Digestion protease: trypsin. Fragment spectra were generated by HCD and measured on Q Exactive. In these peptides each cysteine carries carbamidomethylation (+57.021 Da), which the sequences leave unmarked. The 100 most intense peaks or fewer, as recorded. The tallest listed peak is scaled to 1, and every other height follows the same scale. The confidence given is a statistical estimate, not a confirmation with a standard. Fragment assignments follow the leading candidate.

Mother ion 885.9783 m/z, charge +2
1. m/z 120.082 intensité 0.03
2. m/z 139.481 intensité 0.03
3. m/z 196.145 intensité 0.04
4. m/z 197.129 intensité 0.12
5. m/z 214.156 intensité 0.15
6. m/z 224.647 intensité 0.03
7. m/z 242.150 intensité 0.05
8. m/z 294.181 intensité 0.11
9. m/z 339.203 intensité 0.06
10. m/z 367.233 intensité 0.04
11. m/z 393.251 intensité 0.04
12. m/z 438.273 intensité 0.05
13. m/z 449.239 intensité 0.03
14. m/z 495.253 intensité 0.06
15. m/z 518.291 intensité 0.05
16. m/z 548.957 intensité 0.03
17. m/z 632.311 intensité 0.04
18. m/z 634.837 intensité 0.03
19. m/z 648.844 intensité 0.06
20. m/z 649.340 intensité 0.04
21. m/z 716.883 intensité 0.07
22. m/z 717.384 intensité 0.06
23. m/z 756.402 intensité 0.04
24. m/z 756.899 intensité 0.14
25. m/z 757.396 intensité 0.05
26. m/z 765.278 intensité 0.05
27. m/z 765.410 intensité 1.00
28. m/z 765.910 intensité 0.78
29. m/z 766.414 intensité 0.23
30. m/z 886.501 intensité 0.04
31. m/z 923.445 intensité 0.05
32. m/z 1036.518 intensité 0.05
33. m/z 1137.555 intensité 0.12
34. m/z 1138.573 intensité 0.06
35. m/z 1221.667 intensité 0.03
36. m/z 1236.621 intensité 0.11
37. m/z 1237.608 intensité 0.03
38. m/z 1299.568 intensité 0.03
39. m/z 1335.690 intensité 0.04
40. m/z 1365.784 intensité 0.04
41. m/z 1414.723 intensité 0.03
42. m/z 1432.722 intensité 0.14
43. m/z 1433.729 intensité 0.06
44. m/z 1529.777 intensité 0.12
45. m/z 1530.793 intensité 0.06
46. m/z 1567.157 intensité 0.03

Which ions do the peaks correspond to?
120.082 (immonium F), 197.129 (int(PV)), 214.156 (a2), 242.150 (b2), 294.181 (int(PPV)), 339.203 (b3), 393.251 (int(PPVV)), 495.253 (y4), 518.291 (b5-17), 632.311 (y5), 716.883 (y12^2), 717.384 (y12^2 M+1), 756.402 (y13-18^2), 756.899 (y13-17^2), 757.396 (y13-17^2 M+1), 765.410 (y13^2), 765.910 (y13^2 M+1), 766.414 (y13^2 M+2), 923.445 (y7), 1036.518 (y8), 1137.555 (y9), 1236.621 (y10), 1335.690 (y11), 1414.723 (y12-18), 1529.777 (y13), 1530.793 (y13 M+1)

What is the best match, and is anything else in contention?
QLPPVVTLQYHFNSK
Chance of being right: 99%

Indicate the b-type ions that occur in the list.
b2 and b3.

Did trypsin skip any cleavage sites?
The peptide contains none.